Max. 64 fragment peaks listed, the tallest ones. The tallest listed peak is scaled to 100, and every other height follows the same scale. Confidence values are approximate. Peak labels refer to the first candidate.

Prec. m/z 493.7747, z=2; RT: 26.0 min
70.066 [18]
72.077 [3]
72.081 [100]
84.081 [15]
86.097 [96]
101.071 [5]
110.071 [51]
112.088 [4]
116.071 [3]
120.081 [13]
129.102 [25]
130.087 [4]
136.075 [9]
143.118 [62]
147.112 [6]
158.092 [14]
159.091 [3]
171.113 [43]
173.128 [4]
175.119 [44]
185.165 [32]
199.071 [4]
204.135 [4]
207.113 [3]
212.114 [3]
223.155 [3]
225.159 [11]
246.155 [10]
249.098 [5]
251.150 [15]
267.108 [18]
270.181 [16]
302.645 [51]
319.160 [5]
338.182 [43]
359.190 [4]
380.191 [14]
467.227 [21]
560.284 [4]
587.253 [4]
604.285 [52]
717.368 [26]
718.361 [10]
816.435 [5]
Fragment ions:
72.081,immonium V
86.097,immonium L/I
143.118,a(2)
604.285,y(4)
302.645,y(4)++
110.071,immonium H
175.119,y(1)
338.182,y(2)
171.113,b(2)
717.368,y(5)
467.227,y(3)
267.108,internal HE
270.181,b(3)
251.150,internal IH
380.191,internal IHE
158.092,y(1)-NH3
136.075,immonium Y
816.435,y(6)
249.098,internal HE-H2O
112.088,immonium R-NH3
359.190,y(5)++
587.253,y(4)-NH3
223.155,internal IH-CO
Candidates:
- GLVIHEYR - near certain
Mods: none
Chemical formula: C45H71N13O12
Calculated mass: 985.5345 Da
Matched intensity: 79%
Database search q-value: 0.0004
Measured neutral mass: 985.535 Da

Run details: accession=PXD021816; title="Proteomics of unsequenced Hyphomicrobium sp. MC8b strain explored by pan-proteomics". Sample: Hyphomicrobium sp. MC8b. The sample: strain: MC8b; material: cells; medium: mineral minimal medium; time: exponential phase; genome: PRJEB40967. Proteins were cut into peptides with trypsin. Instrument used: Q Exactive HF.